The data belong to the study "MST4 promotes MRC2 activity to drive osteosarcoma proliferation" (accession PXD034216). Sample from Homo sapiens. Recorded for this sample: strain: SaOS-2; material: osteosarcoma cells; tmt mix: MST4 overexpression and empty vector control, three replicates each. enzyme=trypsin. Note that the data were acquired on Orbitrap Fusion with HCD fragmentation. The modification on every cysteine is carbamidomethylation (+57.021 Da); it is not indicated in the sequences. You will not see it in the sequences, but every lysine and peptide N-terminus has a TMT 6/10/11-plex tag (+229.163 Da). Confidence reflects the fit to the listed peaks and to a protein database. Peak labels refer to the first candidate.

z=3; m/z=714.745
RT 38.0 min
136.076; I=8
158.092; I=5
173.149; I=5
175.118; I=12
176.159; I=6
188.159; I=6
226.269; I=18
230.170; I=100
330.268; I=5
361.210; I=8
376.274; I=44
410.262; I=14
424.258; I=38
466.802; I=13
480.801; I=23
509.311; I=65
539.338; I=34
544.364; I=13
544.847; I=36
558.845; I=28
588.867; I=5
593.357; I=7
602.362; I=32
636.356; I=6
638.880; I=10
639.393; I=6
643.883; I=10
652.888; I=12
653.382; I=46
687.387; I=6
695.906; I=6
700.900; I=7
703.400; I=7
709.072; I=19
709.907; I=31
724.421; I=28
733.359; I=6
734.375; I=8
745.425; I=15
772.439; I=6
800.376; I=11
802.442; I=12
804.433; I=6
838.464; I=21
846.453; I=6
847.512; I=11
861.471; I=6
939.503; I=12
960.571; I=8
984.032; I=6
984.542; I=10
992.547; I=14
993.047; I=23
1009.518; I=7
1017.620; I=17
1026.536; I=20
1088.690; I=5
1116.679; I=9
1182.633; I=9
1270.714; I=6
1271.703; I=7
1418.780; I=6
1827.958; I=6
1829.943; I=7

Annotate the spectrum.
- 376.274: y1 +K
- 539.338: y2 +Y
- 653.382: y3 +N
- 724.421: y4 +A
- 838.464: y5 +N
- 939.503: y6 +T
- 1026.536: y7 +S
- 1182.633: y9 +GV
- 361.210: b1 +M
- 847.512: b3 +KE
- 424.258: b3 2+
- 480.801: b4 2+ +L
- 1017.620: b5 +G
- 509.311: b5 2+
- 1116.679: b6 +V
- 558.845: b6 2+
- 602.362: b7 2+ +S
- 652.888: b8 2+ +T
- 709.907: b9 2+ +N
- 745.425: b10 2+ +A
- 802.442: b11 2+ +N
- 636.356: y3-NH3
- 1009.518: y7-NH3
- 593.357: b7-H2O 2+
- 643.883: b8-H2O 2+
- 700.900: b9-H2O 2+
- 1088.690: a6
- 709.072: parent-NH3 3+
- 136.076: Y immonium
- 230.170: intact tag

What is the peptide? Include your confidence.
MKELGVSTNANYK [0.99]